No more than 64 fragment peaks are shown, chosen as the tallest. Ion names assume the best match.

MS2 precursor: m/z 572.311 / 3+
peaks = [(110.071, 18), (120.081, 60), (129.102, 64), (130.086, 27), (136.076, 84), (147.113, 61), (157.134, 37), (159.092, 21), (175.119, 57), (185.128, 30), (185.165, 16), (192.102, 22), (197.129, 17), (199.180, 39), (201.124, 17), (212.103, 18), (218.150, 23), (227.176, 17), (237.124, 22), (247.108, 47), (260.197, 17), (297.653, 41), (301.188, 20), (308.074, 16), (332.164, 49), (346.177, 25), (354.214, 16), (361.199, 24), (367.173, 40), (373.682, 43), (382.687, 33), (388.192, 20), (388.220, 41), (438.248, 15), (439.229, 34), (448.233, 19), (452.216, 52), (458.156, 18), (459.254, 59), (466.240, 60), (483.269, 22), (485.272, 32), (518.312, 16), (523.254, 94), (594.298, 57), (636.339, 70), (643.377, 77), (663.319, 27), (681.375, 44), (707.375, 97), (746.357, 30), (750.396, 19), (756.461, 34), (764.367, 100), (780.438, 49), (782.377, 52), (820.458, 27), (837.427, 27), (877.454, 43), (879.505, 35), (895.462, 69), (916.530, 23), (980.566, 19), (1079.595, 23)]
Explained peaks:
m/z 147.11: y1 +K
m/z 218.15: y2 +A
m/z 452.22: y4 +SM(ox)
m/z 523.25: y5 +A
m/z 636.34: y6 +L
m/z 707.38: y7 +A
m/z 820.46: y8 +L
m/z 367.17: b3 +HTQ
m/z 466.24: b4 +V
m/z 594.30: b5 +Q
m/z 297.65: b5 2+
m/z 782.38: b7 +ST
m/z 895.46: b8 +L
m/z 448.23: b8 2+
m/z 129.10: y1-H2O
m/z 130.09: y1-NH3
m/z 201.12: y2-NH3
m/z 301.19: y3-CH4SO
m/z 388.22: y4-CH4SO
m/z 459.25: y5-CH4SO
m/z 643.38: y7-CH4SO
m/z 756.46: y8-CH4SO
m/z 663.32: b6-H2O
m/z 332.16: b6-H2O 2+
m/z 764.37: b7-H2O
m/z 382.69: b7-H2O 2+
m/z 877.45: b8-H2O
m/z 439.23: b8-H2O 2+
m/z 438.25: a4
m/z 157.13: internal LA-CO
m/z 185.13: internal LA
m/z 199.18: internal LL-CO
m/z 227.18: internal LL
m/z 110.07: immonium H
Best hit: HTQVQSTLLALASM(ox)AK (high)
Modified residues: oxidation on M14
Theoretical neutral mass: 1713.9084 Da
Matched intensity: 64%
Cleavages seen: 11 of 15
From protein: Calponin-1 (CNN1, P51911)
Location: 117-132
Order not shown by the fragments: H1-Q3, S6-T7, S13-M14

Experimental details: The material is from Homo sapiens. Sample details: clinical group: histologically normal; time: adult; material: urinary bladder; extract: SDS-PAGE gel protein fractionation; method: gel fractionation, LTQ Orbitrap Elite; fraction: 20. Fragmentation = HCD.